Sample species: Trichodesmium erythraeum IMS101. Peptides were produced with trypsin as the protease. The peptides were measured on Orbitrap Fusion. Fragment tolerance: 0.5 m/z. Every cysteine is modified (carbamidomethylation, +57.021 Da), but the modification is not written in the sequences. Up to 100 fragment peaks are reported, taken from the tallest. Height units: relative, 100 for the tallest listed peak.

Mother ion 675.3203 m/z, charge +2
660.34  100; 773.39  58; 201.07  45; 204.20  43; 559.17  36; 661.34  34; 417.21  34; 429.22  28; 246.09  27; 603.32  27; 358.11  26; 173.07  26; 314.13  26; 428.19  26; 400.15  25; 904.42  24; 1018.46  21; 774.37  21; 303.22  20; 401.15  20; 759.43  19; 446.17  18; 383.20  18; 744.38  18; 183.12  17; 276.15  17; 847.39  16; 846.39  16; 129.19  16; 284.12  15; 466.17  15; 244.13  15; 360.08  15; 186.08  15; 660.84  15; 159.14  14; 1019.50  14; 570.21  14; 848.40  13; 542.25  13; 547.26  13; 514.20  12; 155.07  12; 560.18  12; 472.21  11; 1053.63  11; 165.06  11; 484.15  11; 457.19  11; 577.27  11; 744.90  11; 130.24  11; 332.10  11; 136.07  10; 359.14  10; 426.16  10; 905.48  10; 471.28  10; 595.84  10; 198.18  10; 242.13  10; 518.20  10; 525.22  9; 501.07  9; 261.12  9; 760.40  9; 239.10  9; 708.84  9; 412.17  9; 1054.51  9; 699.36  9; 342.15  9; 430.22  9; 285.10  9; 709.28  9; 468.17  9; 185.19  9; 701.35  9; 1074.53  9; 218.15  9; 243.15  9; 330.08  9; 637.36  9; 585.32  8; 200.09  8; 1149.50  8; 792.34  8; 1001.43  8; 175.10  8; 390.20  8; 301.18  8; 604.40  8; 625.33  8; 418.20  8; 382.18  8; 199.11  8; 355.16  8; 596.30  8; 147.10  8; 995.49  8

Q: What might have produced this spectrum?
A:
* EAMNMLGWNVGK (confidence 99%)

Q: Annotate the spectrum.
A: 147.10 is y_1; 204.20 is y_2; 303.22 is y_3; 417.21 is y_4; 603.32 is y_5; 660.34 is y_6; 773.39 is y_7; 904.42 is y_8; 1018.46 is y_9; 1149.50 is y_10; 201.07 is b_2; 332.10 is b_3; 446.17 is b_4; 577.27 is b_5; 186.08 is y_2-H2O; 585.32 is y_5-H2O; 1001.43 is y_9-NH3; 183.12 is b_2-H2O; 314.13 is b_3-H2O; 428.19 is b_4-H2O; 429.22 is b_4-NH3; 559.17 is b_5-H2O; 173.07 is a_2; 159.14 is imm W; 430.22 is b_4-NH3 13C; 604.40 is y_5 13C; 774.37 is y_7 13C; 905.48 is y_8 13C; 1019.50 is y_9 13C